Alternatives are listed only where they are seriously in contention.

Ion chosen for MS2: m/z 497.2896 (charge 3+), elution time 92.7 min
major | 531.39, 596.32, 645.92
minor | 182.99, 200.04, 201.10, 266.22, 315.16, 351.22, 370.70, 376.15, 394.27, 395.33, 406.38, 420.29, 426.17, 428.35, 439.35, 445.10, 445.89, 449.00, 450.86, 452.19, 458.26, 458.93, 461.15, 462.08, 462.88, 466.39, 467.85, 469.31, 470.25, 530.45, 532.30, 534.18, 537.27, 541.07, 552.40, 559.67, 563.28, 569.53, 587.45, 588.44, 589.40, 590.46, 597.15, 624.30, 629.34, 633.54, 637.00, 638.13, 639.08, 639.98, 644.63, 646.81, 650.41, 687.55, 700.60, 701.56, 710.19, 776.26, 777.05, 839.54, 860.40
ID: AQDLFLDGVPLR(+10)K(+8) [99%]
Modified residues: a heavy SILAC label on R12 and a heavy SILAC label on K13; Calculated monoisotopic mass: 1488.8419 Da; Share of listed intensity explained: 37%; Protein's organism: Homo sapiens; Precursor neutral mass: 1488.847 Da
Fragment assignments: 531.39 = y4+, 687.55 = y6+ +GV, 588.44 = y10++, 645.92 = y11++ +D, 200.04 = b2+ +AQ, 315.16 = b3+ +D, 428.35 = b4+ +L, 860.40 = b8+, 532.30 = y4+ iso1

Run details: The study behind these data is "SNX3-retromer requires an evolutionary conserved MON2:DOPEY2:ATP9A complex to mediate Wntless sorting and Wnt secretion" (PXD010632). The sample derives from Homo sapiens. The sample: strain: RPE-1; material: cell lysate; extract: GFP nanotrap immunoprecipitation; silac channels: GFP (light), GFP-SNX3 (medium), GFP-SNX12 (heavy). Protease: trypsin. Fragmentation: CID; instrument: LTQ Orbitrap Velos. MS2 resolution: low (0.5 m/z tolerance).